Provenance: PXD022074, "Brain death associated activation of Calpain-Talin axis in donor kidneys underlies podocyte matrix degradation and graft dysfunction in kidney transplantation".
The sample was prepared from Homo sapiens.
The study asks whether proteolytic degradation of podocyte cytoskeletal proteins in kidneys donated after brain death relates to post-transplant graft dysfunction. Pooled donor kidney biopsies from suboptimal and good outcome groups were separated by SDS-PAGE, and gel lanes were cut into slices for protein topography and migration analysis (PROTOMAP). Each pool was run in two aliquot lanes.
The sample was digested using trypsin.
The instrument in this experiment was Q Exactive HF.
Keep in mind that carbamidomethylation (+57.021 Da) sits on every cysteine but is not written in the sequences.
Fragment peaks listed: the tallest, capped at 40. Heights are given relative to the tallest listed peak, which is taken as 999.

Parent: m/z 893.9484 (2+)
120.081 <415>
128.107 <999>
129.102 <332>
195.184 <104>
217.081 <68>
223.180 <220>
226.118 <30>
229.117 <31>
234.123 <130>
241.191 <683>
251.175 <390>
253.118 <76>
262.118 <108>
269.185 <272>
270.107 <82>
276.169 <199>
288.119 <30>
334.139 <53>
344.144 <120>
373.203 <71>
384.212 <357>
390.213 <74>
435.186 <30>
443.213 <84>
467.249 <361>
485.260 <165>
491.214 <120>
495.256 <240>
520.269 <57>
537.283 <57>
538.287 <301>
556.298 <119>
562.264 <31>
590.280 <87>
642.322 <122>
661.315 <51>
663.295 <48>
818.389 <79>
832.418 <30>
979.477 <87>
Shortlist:
* [+42.0106]-LLDTAFDLDVFKNFS, probability 90%
Mods: acetylation on the N-terminus; Error: -0.2 ppm; Backbone bonds with an ion: 8 of 14; From protein: 2-oxoglutarate dehydrogenase complex component E1 (OGDH, Q02218); Location: 1009-1023; Species: Homo sapiens; Order taken from the database: L1-L2, F6-D7, L8-V10, K12-N13, F14-S15
Peak annotations: 120.08 (immonium F) | 128.11 (a1) | 217.08 (internal DT) | 229.12 (internal LD) | 234.12 (internal NF-CO) | 241.19 (a2) | 251.18 (b2-H2O) | 253.12 (y2) | 262.12 (internal NF) | 269.19 (b2) | 270.11 (internal DTA-H2O) | 276.17 (internal FK) | 288.12 (internal DTA) | 334.14 (internal AFD) | 344.14 (internal DLD) | 384.21 (b3) | 390.21 (internal FKN) | 435.19 (internal DTAF) | 443.21 (internal DLDV) | 467.25 (b4-H2O) | 485.26 (b4) | 491.21 (internal FDLD) | 495.26 (y4) | 537.28 (internal FKNF) | 538.29 (b5-H2O) | 556.30 (b5) | 642.32 (y5) | 818.39 (b7) | 832.42 (b14-H2O 2+)